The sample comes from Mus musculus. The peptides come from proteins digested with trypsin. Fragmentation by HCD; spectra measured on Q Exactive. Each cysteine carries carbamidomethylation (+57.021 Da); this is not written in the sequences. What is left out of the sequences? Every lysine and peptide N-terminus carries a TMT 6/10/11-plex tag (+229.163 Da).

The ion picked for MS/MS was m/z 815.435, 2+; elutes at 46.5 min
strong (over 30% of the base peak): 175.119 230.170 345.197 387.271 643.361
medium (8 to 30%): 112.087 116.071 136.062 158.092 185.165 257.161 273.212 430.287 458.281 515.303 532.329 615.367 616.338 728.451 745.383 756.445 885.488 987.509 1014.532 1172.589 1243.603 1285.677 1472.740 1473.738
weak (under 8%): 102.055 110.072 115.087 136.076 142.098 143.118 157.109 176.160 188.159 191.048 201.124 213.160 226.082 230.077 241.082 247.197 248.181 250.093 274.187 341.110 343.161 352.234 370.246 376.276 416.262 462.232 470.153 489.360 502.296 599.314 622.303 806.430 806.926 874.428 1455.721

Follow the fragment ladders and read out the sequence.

The precursor ion at m/z 815.435 carries charge 2+, so its neutral mass is 1628.855 Da.

The y series is read from the C-terminus and starts from water plus a proton (19.018):
y1 175.119: +156.101 = R
y2 274.187: +99.068 = V
y3 387.271: +113.084 = L/I
y4 502.296: +115.025 = D
y5 616.338: +114.042 = N
y6 745.383: +129.045 = E
y7 874.428: +129.045 = E
y8 987.509: +113.081 = L/I
y10 1172.589: +185.080 = tentatively A + N, or G + Q, order unknown
y11 1285.677: +113.088 = L/I
Last y ion to whole peptide (MH+): 344.19 = D with the terminal +229.16

b series, read from the N-terminus, beginning at a proton (1.007):
b1 345.197: +344.190 = D with the terminal +229.16
b2 458.281: +113.084 = L/I
b3 515.303: +57.022 = G
b4 643.361: +128.058 = Q
b5 756.445: +113.084 = L/I
b6 885.488: +129.043 = E
b7 1014.532: +129.044 = E
b9 1243.603: +229.071 = tentatively D + N, order unknown
Gap between the last b ion and the whole peptide (MH+, less water): 368.25 = an unread stretch

We match the spectrum to DLGQIEENDLVR, calculated mass 1628.857 Da. Telling L from I takes more than these masses.

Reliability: near certain, 99%
Annotation: b1 345.197, y1 175.119, y3 387.271, b4 643.361, whole tag 230.170, b2 458.281, b5 756.445, b3 515.303, b6 885.488, b9 1243.603, y5 616.338, y1-17 158.092, y11 1285.677, a2 430.287, a4 615.367, y6 745.383, y10 1172.589, int(LV-28) 185.165, y2-17 257.161, Imm-R-17 112.087, b7 1014.532, y8 987.509, a5 728.451, parent-17^2 806.926, y2 274.187, y7 874.428, int(LV) 213.160, int(NDL) 343.161, y5-17 599.314, y4 502.296, int(ND) 230.077, y1-18 157.109, y3-17 370.246, parent-18^2 806.430, Imm-E 102.055